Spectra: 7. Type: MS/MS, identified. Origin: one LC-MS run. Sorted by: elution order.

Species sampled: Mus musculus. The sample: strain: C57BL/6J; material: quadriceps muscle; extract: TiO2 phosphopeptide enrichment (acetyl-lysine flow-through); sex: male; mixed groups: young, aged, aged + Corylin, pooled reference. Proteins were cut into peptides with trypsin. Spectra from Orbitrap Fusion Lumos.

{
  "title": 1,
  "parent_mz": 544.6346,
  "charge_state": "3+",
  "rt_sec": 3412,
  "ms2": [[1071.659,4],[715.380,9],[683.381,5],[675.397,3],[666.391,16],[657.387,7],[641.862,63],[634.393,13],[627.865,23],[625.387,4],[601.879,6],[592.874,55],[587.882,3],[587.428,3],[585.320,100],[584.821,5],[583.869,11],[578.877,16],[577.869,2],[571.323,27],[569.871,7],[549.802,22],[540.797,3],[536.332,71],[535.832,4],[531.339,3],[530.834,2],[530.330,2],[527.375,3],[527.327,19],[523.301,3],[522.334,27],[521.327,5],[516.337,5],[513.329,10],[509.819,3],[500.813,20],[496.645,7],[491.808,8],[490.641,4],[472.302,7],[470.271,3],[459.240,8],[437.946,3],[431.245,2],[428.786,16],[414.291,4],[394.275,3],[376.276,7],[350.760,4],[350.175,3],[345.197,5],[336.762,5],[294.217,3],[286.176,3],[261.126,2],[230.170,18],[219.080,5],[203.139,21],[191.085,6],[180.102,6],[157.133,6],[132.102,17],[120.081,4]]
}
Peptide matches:
  [TMT6plex]-K[TMT6plex]ISS[Phospho]SGALM[Oxidation]AL: 85%
  [TMT6plex]-K[TMT6plex]IS[Phospho]SSGALM[Oxidation]AL: 10%
Chemical formula: C62[13C]8H125N14[15N]2O23PS; Bonds covered: 8 of 10; Observed mass: 1630.882 Da; Peptide ends: one end was not made by the enzyme
Peak annotations (best match): 132.102 = y1, 191.085 = internal-M[Oxidation]A-CO, 203.139 = y2, 219.080 = internal-M[Oxidation]A, 230.170 = cleaved tag, 261.126 = internal-LM[Oxidation], 286.176 = y3-CH4SO, 294.217 = b1++, 350.175 = y3, 350.760 = b2++, 394.275 = b3++, 428.786 = b4-H3PO4++, 472.302 = b5-H3PO4++, 500.813 = b6-H3PO4++, 523.301 = parent-CH4SO+++, 536.332 = b7-H3PO4++, 540.797 = b6-H2O++, 549.802 = b6++, 585.320 = b7++, 587.428 = b1, 592.874 = b8-H3PO4++, 641.862 = b8++, 666.391 = b9-H3PO4++, 715.380 = b9++, 1071.659 = b7-H3PO4

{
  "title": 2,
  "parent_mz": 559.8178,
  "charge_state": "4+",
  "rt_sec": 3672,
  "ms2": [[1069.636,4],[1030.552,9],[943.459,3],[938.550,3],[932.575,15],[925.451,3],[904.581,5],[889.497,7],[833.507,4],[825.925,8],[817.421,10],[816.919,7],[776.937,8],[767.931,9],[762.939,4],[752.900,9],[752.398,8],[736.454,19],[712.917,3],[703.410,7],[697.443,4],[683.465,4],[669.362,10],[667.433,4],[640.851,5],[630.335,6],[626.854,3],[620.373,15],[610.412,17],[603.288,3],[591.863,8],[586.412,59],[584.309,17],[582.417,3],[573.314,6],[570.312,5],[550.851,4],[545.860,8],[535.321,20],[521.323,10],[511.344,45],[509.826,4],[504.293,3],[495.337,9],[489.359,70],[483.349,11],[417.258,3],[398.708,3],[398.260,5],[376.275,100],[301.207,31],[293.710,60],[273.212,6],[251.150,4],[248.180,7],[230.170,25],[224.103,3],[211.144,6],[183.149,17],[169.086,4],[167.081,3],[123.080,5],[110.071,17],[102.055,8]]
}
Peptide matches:
  [TMT6plex]-APLVGS[Phospho]PVHLGPSQPLK[TMT6plex] isolated at M+1: 90%
Chemical formula: C94[13C]8H170N23[15N]2O28P; Bonds covered: 12 of 16; Observed mass: 2235.242 Da (M+1 peak)
Peak annotations: 110.071 = immonium H, 183.149 = internal-PL-CO, 211.144 = internal-PL, 230.170 = cleaved tag, 251.150 = internal-HL, 273.212 = a1, 293.710 = y3++, 301.207 = b1, 376.275 = y1, 398.260 = b2, 483.349 = a3, 489.359 = y2, 504.293 = internal-PVHLG, 511.344 = b3, 535.321 = b9-H3PO4++, 582.417 = a4, 584.309 = b9++, 586.412 = y3, 591.863 = b10-H3PO4++, 610.412 = b4, 620.373 = b11-H3PO4++, 640.851 = b10++, 667.433 = b5, 669.362 = b11++, 697.443 = y4-NH3, 736.454 = b6-H3PO4, 752.398 = b13-H2O++, 752.900 = b13-H2O++ 13C, 816.919 = b14-NH3++, 817.421 = b14-NH3++ 13C, 833.507 = b7-H3PO4, 932.575 = b8-H3PO4, 938.550 = y7-NH3, 1030.552 = b8, 1069.636 = b9-H3PO4

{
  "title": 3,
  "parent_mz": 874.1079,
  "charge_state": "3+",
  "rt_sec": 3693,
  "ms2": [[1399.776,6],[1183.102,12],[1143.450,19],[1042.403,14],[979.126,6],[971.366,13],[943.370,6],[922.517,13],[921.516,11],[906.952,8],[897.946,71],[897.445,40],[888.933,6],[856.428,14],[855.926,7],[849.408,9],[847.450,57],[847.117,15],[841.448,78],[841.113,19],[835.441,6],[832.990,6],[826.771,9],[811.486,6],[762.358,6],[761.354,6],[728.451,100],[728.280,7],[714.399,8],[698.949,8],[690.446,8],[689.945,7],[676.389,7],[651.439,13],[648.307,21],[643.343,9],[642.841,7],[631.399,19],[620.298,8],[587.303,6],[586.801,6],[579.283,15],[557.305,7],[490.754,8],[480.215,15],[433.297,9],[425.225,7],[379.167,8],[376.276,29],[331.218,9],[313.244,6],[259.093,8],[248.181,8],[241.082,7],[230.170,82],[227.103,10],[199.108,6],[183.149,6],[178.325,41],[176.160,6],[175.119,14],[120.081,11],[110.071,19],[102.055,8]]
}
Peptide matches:
  [TMT6plex]-C[Methylthio]TVC[Methylthio]NEATPIK[TMT6plex]T[Phospho]PPTGK[TMT6plex] isolated at M+1: 99%
Chemical formula: C100[13C]12H191N23[15N]3O34PS4; Bonds covered: 12 of 16; Observed mass: 2619.302 Da (M+1 peak)
Peak annotations: 102.055 = immonium E, 230.170 = cleaved tag, 376.276 = y1, 379.167 = b1, 433.297 = y2, 480.215 = b2, 579.283 = b3, 631.399 = y4, 689.945 = y9-H3PO4++, 690.446 = y9-H3PO4++ 13C, 728.280 = b4, 728.451 = y5, 811.486 = y6-H3PO4, 841.113 = parent-H3PO4+++, 841.448 = parent-H3PO4+++ 13C, 855.926 = b11++, 856.428 = b11++ 13C, 897.445 = b12-H3PO4++, 897.946 = b12-H3PO4++ 13C, 943.370 = a6, 971.366 = b6, 1042.403 = b7, 1143.450 = b8

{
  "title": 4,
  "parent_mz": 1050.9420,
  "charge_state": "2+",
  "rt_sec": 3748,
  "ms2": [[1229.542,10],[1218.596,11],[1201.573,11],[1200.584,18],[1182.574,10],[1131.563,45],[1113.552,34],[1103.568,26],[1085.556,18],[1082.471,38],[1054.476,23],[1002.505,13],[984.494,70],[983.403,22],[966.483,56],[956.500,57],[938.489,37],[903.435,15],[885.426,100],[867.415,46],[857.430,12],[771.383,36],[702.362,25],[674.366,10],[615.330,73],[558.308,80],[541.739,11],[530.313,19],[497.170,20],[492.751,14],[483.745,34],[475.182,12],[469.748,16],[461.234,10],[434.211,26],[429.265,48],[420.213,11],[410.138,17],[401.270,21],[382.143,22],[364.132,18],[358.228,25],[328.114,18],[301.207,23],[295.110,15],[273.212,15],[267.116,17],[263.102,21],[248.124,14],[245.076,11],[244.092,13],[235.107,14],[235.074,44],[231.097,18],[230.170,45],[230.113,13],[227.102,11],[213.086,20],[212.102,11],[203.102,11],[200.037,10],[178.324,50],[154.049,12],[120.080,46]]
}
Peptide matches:
  [TMT6plex]-AGAEGSS[Phospho]NVFSM[Oxidation]FDQTQ: 95%
Chemical formula: C82[13C]4H131N21[15N]O35PS; Bonds covered: 10 of 16; Observed mass: 2099.869 Da; Peptide ends: one end was not made by the enzyme
Peak annotations: 120.080 = immonium F, 230.113 = y2-H2O, 230.170 = cleaved tag, 231.097 = y2-NH3, 235.074 = internal-SM[Oxidation], 235.107 = internal-FS, 244.092 = internal-DQ, 248.124 = y2, 263.102 = internal-FD, 267.116 = internal-M[Oxidation]F-CO, 273.212 = a1, 295.110 = internal-M[Oxidation]F, 301.207 = b1, 358.228 = b2, 364.132 = internal-FSM[Oxidation]-H2O, 382.143 = internal-FSM[Oxidation], 401.270 = a3, 410.138 = internal-M[Oxidation]FD, 429.265 = b3, 497.170 = internal-SM[Oxidation]FD, 530.313 = a4, 558.308 = b4, 615.330 = b5, 674.366 = a6, 702.362 = b6, 771.383 = b7-H3PO4, 885.426 = b8-H3PO4, 983.403 = b8, 984.494 = b9-H3PO4, 1054.476 = a9, 1082.471 = b9, 1131.563 = b10-H3PO4, 1218.596 = b11-H3PO4, 1229.542 = b10

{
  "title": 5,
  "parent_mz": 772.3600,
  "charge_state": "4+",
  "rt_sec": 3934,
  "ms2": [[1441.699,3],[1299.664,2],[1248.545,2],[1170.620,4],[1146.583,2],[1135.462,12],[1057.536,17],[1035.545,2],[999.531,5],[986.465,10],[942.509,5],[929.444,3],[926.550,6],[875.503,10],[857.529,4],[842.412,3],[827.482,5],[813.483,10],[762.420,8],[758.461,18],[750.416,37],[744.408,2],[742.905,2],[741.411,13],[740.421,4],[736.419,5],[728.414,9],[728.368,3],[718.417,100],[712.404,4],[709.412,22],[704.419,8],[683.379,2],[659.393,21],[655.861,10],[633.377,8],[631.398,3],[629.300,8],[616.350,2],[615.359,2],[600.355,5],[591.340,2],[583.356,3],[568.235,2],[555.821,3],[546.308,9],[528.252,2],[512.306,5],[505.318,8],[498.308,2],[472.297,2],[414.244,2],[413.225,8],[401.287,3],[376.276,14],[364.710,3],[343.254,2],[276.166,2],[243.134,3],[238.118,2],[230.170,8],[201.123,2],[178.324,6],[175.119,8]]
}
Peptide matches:
  [TMT6plex]-GASTLVVS[Phospho]PSAQLSGSSLC[Methylthio]GSNVTDHTR: 98%
Chemical formula: C120[13C]4H210N36[15N]O48PS2; Bonds covered: 15 of 27; Observed mass: 3085.411 Da
Peak annotations: 175.119 = y1, 230.170 = cleaved tag, 276.166 = y2, 413.225 = y3, 528.252 = y4, 546.308 = b4, 568.235 = y10++, 629.300 = y5, 631.398 = a5, 659.393 = b5, 728.368 = y6, 758.461 = b6, 842.412 = y7, 857.529 = b7, 926.550 = b8-H3PO4, 929.444 = y8, 986.465 = y9, 1135.462 = y10, 1248.545 = y11

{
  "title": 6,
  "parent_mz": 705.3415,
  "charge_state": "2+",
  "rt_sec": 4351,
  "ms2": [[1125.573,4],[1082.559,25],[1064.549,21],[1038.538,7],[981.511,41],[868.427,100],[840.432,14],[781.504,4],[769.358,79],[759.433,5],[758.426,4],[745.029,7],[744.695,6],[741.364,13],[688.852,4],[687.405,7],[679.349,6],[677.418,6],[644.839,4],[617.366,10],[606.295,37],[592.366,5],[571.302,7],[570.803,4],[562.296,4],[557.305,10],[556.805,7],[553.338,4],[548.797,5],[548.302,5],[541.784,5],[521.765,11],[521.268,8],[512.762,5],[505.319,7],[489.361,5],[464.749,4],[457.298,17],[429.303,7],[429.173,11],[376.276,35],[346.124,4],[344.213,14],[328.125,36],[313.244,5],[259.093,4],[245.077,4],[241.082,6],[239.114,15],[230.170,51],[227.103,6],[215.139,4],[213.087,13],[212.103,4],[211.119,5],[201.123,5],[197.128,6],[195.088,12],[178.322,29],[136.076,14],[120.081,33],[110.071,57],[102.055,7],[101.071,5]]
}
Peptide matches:
  [TMT6plex]-NIC[Methylthio]YVITHGD: 99%
Chemical formula: C58[13C]4H97N14[15N]O18S2; Bonds covered: 7 of 9; Observed mass: 1408.668 Da; Peptide ends: one end was not made by the enzyme
Peak annotations: 110.071 = immonium H, 136.076 = immonium Y, 195.088 = internal-HG, 197.128 = internal-IT-H2O, 211.119 = internal-TH-CO, 215.139 = internal-IT, 230.170 = cleaved tag, 239.114 = internal-TH, 328.125 = y3, 344.213 = b1, 429.173 = y4, 429.303 = a2, 457.298 = b2, 606.295 = b3, 741.364 = a4, 769.358 = b4, 840.432 = a5, 868.427 = b5, 981.511 = b6, 1064.549 = b7-H2O, 1082.559 = b7

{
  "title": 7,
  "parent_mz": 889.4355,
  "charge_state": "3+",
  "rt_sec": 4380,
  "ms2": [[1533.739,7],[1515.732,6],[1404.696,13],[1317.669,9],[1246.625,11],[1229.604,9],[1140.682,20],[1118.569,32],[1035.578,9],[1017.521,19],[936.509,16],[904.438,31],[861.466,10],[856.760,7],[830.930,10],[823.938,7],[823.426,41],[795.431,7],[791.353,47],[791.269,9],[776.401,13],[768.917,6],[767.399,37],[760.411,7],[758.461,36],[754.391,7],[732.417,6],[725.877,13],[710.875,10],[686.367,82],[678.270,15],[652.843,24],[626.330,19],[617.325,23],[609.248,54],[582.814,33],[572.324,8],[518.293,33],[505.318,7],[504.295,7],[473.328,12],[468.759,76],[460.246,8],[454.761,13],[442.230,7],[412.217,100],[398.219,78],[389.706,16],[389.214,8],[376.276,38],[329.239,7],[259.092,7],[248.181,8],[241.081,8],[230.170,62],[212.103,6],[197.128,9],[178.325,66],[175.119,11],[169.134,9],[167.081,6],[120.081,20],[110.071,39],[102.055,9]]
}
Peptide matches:
  [TMT6plex]-VENNHLVQSAQTLLLS[Phospho]PC[Methylthio]TSR isolated at M+1: 95%
Chemical formula: C106[13C]4H187N31[15N]O38PS2; Bonds covered: 8 of 20; Observed mass: 2665.285 Da (M+1 peak)
Peak annotations: 102.055 = immonium E, 110.071 = immonium H, 175.119 = y1, 230.170 = cleaved tag, 329.239 = b1, 412.217 = b5++, 460.246 = b6-NH3++, 468.759 = b6++, 518.293 = b7++, 572.324 = b3, 609.248 = y5, 617.325 = b9-NH3++, 652.843 = b10-NH3++, 678.270 = y6-H3PO4, 686.367 = b4, 767.399 = b12-NH3++, 791.353 = y7-H3PO4, 795.431 = a5, 823.426 = b5, 823.938 = b13-NH3++, 904.438 = y8-H3PO4, 936.509 = b6, 1017.521 = y9-H3PO4, 1035.578 = b7, 1118.569 = y10-H3PO4, 1246.625 = y11-H3PO4, 1317.669 = y12-H3PO4, 1404.696 = y13-H3PO4